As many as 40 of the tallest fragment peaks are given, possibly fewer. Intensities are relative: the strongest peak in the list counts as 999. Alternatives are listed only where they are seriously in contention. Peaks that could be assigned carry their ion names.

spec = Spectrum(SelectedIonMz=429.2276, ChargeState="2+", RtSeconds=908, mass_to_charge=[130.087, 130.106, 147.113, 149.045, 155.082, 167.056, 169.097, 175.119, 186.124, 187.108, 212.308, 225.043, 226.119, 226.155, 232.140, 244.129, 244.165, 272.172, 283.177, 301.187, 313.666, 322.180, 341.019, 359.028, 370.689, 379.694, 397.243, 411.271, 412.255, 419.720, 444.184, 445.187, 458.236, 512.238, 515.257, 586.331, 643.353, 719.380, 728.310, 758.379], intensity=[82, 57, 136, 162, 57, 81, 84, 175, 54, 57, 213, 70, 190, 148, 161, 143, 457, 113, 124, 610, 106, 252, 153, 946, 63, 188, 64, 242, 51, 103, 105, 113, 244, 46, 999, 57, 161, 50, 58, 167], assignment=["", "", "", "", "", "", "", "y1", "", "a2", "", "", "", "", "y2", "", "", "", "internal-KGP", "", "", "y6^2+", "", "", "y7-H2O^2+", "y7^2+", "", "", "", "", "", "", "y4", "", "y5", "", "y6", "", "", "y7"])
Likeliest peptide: VDKGPEGR
Match confidence: high, 99%
Mods: none
Theoretical neutral mass: 856.4403 Da
Precursor error: +0.4 ppm
Bonds covered: 6 of 7
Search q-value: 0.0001
Protein's organism: Mus musculus
Observed mass: 856.441 Da

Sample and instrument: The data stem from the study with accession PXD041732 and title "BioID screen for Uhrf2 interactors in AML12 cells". organism=Mus musculus. The sample: strain: AML12; material: hepatocyte cell line cells; genotype: doxycycline-inducible Uhrf2-BioID; treatment: doxycycline + MG-132; dose: doxycycline 10 ug/ml, MG-132 5 uM; medium: DMEM, 10% FBS, 1% penicillin/streptomycin, 50 uM biotin; extract: streptavidin pull-down of biotinylated proteins. Digestion protease: trypsin. Spectra were acquired on Q Exactive HF.